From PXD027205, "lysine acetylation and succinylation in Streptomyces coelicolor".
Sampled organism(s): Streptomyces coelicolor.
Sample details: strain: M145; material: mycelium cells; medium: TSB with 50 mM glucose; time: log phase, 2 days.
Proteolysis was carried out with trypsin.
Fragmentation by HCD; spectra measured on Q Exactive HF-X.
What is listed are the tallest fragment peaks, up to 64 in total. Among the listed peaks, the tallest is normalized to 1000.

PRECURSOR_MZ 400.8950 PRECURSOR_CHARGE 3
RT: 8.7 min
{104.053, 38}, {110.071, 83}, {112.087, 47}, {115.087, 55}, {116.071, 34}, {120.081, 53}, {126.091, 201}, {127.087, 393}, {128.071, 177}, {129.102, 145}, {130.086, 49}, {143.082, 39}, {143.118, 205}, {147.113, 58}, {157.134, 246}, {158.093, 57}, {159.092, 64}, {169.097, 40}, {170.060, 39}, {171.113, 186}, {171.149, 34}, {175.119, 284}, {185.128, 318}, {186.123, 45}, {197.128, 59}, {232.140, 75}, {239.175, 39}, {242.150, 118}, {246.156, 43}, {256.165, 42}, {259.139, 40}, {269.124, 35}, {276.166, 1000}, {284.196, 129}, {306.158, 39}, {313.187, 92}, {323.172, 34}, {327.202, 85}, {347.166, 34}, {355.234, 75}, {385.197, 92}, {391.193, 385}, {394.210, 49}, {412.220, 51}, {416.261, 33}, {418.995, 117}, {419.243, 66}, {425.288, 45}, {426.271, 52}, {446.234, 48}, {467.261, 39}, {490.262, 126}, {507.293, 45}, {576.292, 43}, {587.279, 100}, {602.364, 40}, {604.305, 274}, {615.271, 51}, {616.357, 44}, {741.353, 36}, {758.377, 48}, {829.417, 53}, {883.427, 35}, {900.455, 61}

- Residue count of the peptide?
  11 residues in total.

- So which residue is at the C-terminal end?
  Arginine, i.e. R.

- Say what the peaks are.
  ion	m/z
y1 +R	175.119
y2 +T	276.166
y3 +D	391.193
y4 +V	490.262
y5 +N	604.305
b2 +IA	185.128
b3 +V	284.196
b4 +A	355.234
b5 +A	426.271
y1-NH3	158.093
y2-NH3	259.139
y5-NH3	587.279
y6-NH3	758.377
y7-NH3	829.417
y8-NH3	900.455
a2	157.134
internal AA-CO	115.087
internal AA	143.082
internal AV-CO	143.118
internal AV	171.113
internal AVA	242.150
internal AVAA	313.187
Imm-R-NH3	112.087

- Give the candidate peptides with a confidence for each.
  IAVAAK(carb)NVDTR
Estimated confidence: probable

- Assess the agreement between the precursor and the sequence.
  The theoretical m/z is 400.8947, which gives an error of +0.8 ppm.